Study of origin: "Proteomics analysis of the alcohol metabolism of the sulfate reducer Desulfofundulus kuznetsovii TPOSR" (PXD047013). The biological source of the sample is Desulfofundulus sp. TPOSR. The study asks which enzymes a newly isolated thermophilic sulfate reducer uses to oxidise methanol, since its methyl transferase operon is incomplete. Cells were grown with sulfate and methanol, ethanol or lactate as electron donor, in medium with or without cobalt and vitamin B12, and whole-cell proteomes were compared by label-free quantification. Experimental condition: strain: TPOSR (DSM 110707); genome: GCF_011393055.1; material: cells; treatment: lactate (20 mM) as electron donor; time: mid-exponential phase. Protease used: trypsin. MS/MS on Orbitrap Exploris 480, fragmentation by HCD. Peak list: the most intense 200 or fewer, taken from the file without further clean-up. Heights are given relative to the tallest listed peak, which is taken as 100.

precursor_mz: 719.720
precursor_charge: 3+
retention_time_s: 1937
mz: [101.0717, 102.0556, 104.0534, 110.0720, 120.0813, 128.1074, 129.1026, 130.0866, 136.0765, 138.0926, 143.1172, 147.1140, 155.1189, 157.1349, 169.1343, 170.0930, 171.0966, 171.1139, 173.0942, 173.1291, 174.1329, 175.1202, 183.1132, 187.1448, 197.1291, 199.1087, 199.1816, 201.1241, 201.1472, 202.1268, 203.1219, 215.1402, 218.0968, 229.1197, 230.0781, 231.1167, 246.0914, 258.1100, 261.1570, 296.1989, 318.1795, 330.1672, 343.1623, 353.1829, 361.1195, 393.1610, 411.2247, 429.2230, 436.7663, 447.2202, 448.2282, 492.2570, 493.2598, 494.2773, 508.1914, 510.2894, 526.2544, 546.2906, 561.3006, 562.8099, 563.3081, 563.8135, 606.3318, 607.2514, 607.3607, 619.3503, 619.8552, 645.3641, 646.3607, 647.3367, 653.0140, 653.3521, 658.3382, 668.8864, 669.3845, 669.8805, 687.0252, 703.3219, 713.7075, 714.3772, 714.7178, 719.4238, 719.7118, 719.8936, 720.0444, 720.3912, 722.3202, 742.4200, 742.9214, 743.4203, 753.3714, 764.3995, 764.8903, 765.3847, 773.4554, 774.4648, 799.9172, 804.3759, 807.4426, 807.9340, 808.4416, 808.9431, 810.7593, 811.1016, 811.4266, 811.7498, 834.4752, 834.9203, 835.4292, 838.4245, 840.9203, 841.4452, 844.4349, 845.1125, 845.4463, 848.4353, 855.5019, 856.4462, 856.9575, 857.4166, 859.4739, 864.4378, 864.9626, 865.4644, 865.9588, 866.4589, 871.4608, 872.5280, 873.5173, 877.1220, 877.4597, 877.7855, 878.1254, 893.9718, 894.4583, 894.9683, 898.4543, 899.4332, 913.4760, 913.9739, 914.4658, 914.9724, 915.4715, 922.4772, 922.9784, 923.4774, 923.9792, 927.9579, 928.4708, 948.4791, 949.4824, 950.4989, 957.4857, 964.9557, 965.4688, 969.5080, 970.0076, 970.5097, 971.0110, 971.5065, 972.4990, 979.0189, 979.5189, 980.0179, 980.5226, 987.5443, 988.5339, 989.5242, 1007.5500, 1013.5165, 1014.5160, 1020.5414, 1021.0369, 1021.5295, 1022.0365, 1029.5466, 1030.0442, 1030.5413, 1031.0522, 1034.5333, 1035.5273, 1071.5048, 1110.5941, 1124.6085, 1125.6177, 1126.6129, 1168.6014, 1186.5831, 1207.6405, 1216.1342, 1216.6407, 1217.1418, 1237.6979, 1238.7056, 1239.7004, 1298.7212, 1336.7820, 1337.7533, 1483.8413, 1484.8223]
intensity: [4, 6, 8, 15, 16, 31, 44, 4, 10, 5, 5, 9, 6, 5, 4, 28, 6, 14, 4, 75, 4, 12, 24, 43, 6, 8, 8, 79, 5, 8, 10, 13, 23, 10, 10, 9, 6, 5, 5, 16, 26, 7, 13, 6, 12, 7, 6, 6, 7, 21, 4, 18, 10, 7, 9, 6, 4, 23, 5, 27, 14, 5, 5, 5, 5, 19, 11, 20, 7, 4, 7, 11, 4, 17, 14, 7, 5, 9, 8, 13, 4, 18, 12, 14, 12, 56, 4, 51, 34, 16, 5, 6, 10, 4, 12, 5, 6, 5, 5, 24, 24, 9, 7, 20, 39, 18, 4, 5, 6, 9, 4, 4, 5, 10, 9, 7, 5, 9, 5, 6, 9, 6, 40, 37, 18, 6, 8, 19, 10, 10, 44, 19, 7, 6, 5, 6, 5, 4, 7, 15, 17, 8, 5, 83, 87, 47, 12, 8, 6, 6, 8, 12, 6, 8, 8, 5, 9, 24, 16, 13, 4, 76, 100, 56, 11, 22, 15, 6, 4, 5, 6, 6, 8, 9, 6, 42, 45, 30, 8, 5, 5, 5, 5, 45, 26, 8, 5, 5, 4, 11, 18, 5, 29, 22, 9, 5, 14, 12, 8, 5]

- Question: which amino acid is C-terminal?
  Lysine, written K.

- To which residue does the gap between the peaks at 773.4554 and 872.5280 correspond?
  The interval measures 99.0726 and matches valine (V), residue mass 99.0684.

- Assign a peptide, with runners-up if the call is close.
  VTLDNMFVIHDVKVVEGNK (confident, 99%)

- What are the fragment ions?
  147.1140,y1 +K
261.1570,y2 +N
318.1795,y3 +G
447.2202,y4 +E
546.2906,y5 +V
645.3641,y6 +V
773.4554,y7 +K
872.5280,y8 +V
436.7663,y8++
987.5443,y9 +D
494.2773,y9++
1124.6085,y10 +H
562.8099,y10++
1237.6979,y11 +I
619.3503,y11++
1336.7820,y12 +V
668.8864,y12++
1483.8413,y13 +F
742.4200,y13++
807.9340,y14++ +M
864.9626,y15++ +N
922.4772,y16++ +D
979.0189,y17++ +L
653.0140,y17+++
1029.5466,y18++ +T
201.1241,b2 +VT
129.1026,y1-H2O
130.0866,y1-NH3
855.5019,y8-NH3
856.4462,y15-NH3++
913.4760,y16-H2O++
913.9739,y16-NH3++
970.0076,y17-H2O++
1020.5414,y18-H2O++
1021.0369,y18-NH3++
183.1132,b2-H2O
296.1989,b3-H2O
411.2247,b4-H2O
526.2544,b5-NH3
804.3759,b7-NH3
173.1291,a2
713.7075,precursor-H2O+++
187.1448,internal-TL-CO
197.1291,internal-TL-H2O
215.1402,internal-TL
218.0968,internal-NM-CO
229.1197,internal-LD
230.0781,internal-DN
246.0914,internal-NM
330.1672,internal-TLD
343.1623,internal-LDN
361.1195,internal-DNM
393.1610,internal-NMF
508.1914,internal-DNMF
102.0556,imm E
104.0534,imm M
110.0720,imm H
120.0813,imm F
174.1329,a2 iso1
202.1268,b2 iso1
563.3081,y10++ iso1
563.8135,y10++ iso2
619.8552,y11++ iso1
653.3521,y17+++ iso1
669.3845,y12++ iso1
669.8805,y12++ iso2
742.9214,y13++ iso1
743.4203,y13++ iso2
774.4648,y7 iso1
808.4416,y14++ iso1
808.9431,y14++ iso2
865.4644,y15++ iso1
865.9588,y15++ iso2
866.4589,y15++ iso3
922.9784,y16++ iso1
923.4774,y16++ iso2
923.9792,y16++ iso3
979.5189,y17++ iso1
980.0179,y17++ iso2
980.5226,y17++ iso3
1021.5295,y18-NH3++ iso1
1022.0365,y18-NH3++ iso2
1030.0442,y18++ iso1
1030.5413,y18++ iso2
1125.6177,y10 iso1
1126.6129,y10 iso2
1238.7056,y11 iso1
1239.7004,y11 iso2